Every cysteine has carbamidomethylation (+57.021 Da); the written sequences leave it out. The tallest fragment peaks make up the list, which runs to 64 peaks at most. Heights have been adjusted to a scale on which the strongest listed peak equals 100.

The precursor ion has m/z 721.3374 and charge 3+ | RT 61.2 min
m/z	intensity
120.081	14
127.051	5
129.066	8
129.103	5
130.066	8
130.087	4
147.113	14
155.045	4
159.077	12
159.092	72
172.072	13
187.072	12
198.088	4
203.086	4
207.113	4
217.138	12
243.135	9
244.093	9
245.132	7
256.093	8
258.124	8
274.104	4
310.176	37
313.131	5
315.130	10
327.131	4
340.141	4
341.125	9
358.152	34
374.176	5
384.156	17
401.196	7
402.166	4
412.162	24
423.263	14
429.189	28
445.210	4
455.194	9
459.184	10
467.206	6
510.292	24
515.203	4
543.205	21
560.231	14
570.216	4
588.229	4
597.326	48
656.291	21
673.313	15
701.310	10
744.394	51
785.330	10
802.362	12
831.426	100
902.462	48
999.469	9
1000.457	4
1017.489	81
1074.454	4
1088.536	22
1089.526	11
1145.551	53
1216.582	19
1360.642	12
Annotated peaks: {"y1 +K": 147.113, "y2 +Y": 310.176, "y3 +L": 423.263, "y4 +S": 510.292, "y5 +S": 597.326, "y6 +F": 744.394, "y7 +S": 831.426, "y8 +A": 902.462, "y9 +D": 1017.489, "y10 +A": 1088.536, "y11 +G": 1145.551, "y12 +A": 1216.582, "y14 +GS": 1360.642, "b2 +GN": 172.072, "b3 +W": 358.152, "b4 +A": 429.189, "b5 +M": 560.231, "b6 +L": 673.313, "b7 +E": 802.362, "y1-H2O": 129.103, "y1-NH3": 130.087, "y9-NH3": 1000.457, "b2-NH3": 155.045, "b3-H2O": 340.141, "b3-NH3": 341.125, "b4-NH3": 412.162, "b5-NH3": 543.205, "b6-NH3": 656.291, "b7-NH3": 785.330, "a4": 401.196, "internal AG": 129.066, "internal SA": 159.077, "internal EG": 187.072, "internal AM": 203.086, "internal ML-CO": 217.138, "internal LE": 243.135, "internal GAD": 244.093, "internal ML": 245.132, "internal EGS-H2O": 256.093, "internal WA": 258.124, "internal EGS": 274.104, "internal AGAD": 315.130, "internal MLE": 374.176, "internal AMLE": 445.210, "imm(F)": 120.081, "imm(W)": 159.092}
Candidates: {"GNWAMLEGSAGADASFSSLYK": "confident"}
Monoisotopic mass: 2160.9786 Da; Error: +5.4 ppm; Share of listed intensity explained: 89%; Protein match: tRNA (guanine-N(7)-)-methyltransferase non-catalytic subunit WDR4 (WDR4, P57081); Position in protein: 342-362; Neutral mass: 2160.990 Da

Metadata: Organism: Homo sapiens. Proteins were cut into peptides with trypsin. Fragmentation by HCD.